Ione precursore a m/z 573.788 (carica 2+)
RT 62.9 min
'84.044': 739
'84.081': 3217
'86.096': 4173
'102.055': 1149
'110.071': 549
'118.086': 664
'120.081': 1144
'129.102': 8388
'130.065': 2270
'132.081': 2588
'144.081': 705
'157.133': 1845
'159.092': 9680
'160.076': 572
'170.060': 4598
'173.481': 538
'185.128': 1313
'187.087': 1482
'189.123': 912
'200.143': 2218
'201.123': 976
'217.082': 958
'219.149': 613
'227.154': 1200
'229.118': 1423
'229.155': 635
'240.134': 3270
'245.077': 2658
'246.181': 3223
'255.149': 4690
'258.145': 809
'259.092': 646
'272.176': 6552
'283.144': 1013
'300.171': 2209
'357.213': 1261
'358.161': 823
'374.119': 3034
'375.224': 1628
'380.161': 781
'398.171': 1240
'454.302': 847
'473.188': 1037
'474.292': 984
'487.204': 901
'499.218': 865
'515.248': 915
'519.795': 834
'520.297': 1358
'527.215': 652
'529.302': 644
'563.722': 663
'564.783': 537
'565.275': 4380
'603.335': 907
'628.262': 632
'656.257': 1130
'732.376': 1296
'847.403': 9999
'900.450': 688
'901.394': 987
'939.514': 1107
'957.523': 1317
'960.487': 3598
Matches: {"WLDEEVEKV": "99%"}
Calculated mass: 1145.5605 Da
Explained intensity: 60%
Bonds covered: 8 of 8
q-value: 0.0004
From protein: Kinesin-like protein KIF27 (KIF27, Q86VH2)
Location: 927-935
Taxon: Homo sapiens
Neutral mass: 1145.561 Da
Residues whose order the peaks leave open: none
Marked peaks:
118.09 → y1
246.18 → y2
375.22 → y3
474.29 → y4
603.34 → y5
732.38 → y6
847.40 → y7
960.49 → y8
300.17 → b2
901.39 → b7
515.25 → b8(2+)
229.16 → y2-NH3
357.21 → y3-H2O
272.18 → a2
564.78 → precursor-H2O(2+)
565.28 → precursor-NH3(2+)
201.12 → internal-LD-CO
217.08 → internal-DE-CO
229.12 → internal-LD
240.13 → internal-EK-H2O
245.08 → internal-DE
258.15 → internal-EK
259.09 → internal-EE
358.16 → internal-LDE
374.12 → internal-DEE
473.19 → internal-DEEV
487.20 → internal-LDEE
84.04 → imm E-H2O
84.08 → imm K-NH3
86.10 → imm L/I
102.06 → imm E
159.09 → imm W

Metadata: organism=Homo sapiens. Sample details: run type: fraction series; strain: SK-N-MC expressing HLA-A*02:01; material: cells; health: Ewing sarcoma; treatment: interferon gamma; dose: 100 IU/mL; time: 24 h; extract: HLA class I peptides (bb7.2 immunoprecipitation); fraction: 10. The peptides were not produced by a protease digestion step. The fragmentation method was HCD, and the measurements were made on Orbitrap Fusion.